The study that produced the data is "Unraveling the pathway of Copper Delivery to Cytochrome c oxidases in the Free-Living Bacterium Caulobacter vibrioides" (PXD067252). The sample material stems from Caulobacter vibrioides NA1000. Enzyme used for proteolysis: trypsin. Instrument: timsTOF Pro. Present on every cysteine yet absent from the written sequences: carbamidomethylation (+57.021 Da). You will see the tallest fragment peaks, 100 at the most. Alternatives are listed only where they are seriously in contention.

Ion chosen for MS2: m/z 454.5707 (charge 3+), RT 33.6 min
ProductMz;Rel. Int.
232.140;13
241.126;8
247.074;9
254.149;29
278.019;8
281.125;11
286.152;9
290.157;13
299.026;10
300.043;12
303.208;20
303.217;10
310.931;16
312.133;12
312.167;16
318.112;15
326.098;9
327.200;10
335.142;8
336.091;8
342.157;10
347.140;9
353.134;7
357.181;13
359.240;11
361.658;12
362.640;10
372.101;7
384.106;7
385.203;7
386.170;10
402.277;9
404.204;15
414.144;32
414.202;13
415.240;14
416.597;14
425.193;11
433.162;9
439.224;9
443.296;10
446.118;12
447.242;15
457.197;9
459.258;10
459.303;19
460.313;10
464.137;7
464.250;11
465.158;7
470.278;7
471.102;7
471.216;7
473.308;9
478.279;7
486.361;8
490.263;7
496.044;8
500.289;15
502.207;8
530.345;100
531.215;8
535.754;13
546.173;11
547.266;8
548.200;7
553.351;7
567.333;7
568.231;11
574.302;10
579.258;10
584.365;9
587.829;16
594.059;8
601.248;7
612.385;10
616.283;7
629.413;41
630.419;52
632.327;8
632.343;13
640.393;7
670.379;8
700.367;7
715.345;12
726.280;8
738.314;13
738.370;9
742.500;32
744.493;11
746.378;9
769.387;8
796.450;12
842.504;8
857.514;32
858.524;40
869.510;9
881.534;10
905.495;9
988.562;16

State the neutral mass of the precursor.
In daltons, 1360.690, from (m/z − 1.00728) × 3.

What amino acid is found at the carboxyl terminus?
Arginine, i.e. R.

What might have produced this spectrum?
GMGGAMDLVAGVKR
How sure: very high, 99%

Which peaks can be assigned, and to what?
303.217: y2
318.112: internal AMD
402.277: y3
459.303: y4
530.345: y5
612.385: y6-NH3
629.413: y6
742.500: y7
857.514: y8
988.562: y9

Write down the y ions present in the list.
y2, y3, y4, y5, y6, y7, y8 and y9.

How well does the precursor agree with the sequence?
The calculated m/z is 454.5725, so the error is -3.9 ppm.